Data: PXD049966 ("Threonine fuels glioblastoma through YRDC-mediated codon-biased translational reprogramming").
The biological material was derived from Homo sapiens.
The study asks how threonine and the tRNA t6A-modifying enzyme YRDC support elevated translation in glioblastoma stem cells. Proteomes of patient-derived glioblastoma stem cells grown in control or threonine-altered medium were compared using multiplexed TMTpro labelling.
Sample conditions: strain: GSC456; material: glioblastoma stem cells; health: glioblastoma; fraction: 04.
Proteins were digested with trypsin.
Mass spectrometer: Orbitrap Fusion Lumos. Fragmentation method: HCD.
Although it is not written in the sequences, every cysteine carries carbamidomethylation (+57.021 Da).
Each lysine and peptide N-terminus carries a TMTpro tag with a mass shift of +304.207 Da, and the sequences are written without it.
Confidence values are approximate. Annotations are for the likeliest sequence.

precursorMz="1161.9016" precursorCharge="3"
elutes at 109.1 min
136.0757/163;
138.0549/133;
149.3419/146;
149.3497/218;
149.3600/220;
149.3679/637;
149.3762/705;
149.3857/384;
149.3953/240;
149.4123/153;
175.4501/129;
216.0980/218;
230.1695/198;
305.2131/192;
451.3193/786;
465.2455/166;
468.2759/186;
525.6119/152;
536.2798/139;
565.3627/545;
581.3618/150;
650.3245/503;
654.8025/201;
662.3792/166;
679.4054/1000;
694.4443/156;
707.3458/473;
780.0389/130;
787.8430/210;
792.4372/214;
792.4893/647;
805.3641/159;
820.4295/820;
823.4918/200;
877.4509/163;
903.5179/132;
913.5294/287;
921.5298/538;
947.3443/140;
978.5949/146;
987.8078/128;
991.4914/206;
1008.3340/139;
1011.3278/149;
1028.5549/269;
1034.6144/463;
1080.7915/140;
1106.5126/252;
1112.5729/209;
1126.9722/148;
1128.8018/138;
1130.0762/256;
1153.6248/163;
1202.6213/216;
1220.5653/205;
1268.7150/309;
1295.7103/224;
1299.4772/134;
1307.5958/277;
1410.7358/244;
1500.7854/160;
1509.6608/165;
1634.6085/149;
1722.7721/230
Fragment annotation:
| m/z | ion |
|---|---|
| 136.0757 | immonium Y |
| 216.0980 | int. NT |
| 305.2131 | intact tag |
| 451.3193 | y1 |
| 465.2455 | b1 |
| 536.2798 | b2 |
| 565.3627 | y2 |
| 650.3245 | b3 |
| 662.3792 | y3-NH3 |
| 679.4054 | y3 |
| 707.3458 | b4 |
| 792.4372 | a5 |
| 792.4893 | y4 |
| 820.4295 | b5 |
| 877.4509 | b6 |
| 903.5179 | y5-H2O |
| 921.5298 | y5 |
| 991.4914 | b7 |
| 1034.6144 | y6 |
| 1106.5126 | b8 |
| 1220.5653 | b9 |
| 1268.7150 | y8 |
| 1307.5958 | b10 |
Best hit: CANGLGNDNSSNTLNTDYSFLEINNK, 99%
Precursor error: -1.1 ppm
Explained intensity: 50%
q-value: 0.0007
Taxon: Homo sapiens
Stretches of unproven order: S11-Y18, S19-F20